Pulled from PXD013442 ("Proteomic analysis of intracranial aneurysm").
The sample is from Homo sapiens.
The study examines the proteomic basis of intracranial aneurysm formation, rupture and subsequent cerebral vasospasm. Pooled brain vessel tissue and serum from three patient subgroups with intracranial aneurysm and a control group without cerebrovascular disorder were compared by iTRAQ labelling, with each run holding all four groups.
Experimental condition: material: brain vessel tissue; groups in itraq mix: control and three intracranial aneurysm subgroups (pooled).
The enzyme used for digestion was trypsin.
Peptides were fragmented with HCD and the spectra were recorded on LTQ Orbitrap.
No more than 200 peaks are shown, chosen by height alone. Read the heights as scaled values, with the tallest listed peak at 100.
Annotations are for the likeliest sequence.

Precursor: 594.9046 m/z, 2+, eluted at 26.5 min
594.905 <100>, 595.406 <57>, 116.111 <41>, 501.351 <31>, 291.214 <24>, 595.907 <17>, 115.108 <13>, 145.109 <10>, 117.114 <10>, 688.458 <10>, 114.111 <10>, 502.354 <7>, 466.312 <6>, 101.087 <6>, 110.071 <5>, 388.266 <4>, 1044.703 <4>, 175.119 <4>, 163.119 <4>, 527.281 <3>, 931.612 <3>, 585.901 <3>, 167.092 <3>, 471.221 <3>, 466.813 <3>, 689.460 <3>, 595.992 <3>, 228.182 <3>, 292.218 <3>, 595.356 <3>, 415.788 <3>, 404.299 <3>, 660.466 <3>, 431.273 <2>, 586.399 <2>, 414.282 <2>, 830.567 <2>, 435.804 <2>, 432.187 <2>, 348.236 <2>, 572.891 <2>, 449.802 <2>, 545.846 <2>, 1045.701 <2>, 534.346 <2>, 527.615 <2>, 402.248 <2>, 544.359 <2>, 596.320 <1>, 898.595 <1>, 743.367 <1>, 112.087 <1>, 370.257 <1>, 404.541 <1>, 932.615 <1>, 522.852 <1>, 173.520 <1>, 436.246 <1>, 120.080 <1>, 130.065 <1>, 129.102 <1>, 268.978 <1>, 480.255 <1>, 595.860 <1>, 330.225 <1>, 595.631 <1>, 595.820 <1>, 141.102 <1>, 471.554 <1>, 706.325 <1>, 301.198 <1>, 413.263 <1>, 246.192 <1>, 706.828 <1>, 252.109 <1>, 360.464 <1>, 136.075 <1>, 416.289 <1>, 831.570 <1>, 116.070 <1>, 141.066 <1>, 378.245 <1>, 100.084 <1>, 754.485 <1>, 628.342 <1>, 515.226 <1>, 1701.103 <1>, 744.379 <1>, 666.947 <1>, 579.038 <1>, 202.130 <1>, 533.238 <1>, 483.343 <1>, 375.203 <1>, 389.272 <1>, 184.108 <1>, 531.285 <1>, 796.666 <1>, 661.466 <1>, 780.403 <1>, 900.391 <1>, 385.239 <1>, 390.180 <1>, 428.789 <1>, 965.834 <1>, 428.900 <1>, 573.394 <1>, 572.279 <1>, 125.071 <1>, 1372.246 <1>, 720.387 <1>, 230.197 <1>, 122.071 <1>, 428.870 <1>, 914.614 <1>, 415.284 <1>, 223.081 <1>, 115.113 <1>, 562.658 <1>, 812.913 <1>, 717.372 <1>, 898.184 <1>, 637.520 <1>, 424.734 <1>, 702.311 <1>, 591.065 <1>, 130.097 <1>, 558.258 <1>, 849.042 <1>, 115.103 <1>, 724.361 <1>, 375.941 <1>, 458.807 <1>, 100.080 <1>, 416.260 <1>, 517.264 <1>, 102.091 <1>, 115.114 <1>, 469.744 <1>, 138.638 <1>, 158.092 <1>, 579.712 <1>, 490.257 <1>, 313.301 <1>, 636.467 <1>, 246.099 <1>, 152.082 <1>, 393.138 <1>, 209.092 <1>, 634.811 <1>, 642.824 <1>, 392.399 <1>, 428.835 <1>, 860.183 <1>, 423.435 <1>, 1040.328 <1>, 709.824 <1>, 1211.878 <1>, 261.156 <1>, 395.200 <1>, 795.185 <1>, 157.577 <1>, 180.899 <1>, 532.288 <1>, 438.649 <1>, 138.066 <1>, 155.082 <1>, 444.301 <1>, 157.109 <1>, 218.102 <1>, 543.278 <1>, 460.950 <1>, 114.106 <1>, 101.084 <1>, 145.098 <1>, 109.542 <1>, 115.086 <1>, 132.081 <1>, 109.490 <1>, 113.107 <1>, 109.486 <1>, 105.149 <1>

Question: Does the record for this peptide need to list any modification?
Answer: Yes. The peptide carries the following: an iTRAQ 4-plex tag on the N-terminus, an iTRAQ 4-plex tag on K4 and an iTRAQ 4-plex tag on K7.

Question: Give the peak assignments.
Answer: 114.106 -> reporter ion; 114.111 -> reporter ion; 115.103 -> reporter ion; 115.108 -> reporter ion; 115.113 -> reporter ion; 115.114 -> reporter ion; 116.111 -> reporter ion; 117.114 -> reporter ion; 145.109 -> tag ion; 230.197 -> a1; 291.214 -> y1; 292.218 -> y1+i; 330.225 -> internal GK(itraq4); 370.257 -> internal K(itraq4)P; 388.266 -> a3; 389.272 -> a3+i; 404.299 -> y2; 413.263 -> internal TGK(itraq4)-H2O; 415.788 -> y5²⁺; 416.260 -> b3; 416.289 -> y5²⁺+i; 431.273 -> internal TGK(itraq4); 449.802 -> b6²⁺; 466.312 -> y6²⁺; 466.813 -> y6²⁺+i; 483.343 -> y3-H2O; 501.351 -> y3; 502.354 -> y3+i; 585.901 -> parent-H2O²⁺; 586.399 -> parent-H2O²⁺+i; 594.905 -> parent²⁺; 595.406 -> parent²⁺+i; 660.466 -> a4; 661.466 -> a4+i; 688.458 -> b4; 689.460 -> b4+i; 830.567 -> y5; 831.570 -> y5+i; 898.595 -> b6; 931.612 -> y6; 932.615 -> y6+i

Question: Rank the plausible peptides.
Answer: (itraq4)-ITGK(itraq4)PIK(itraq4) 85%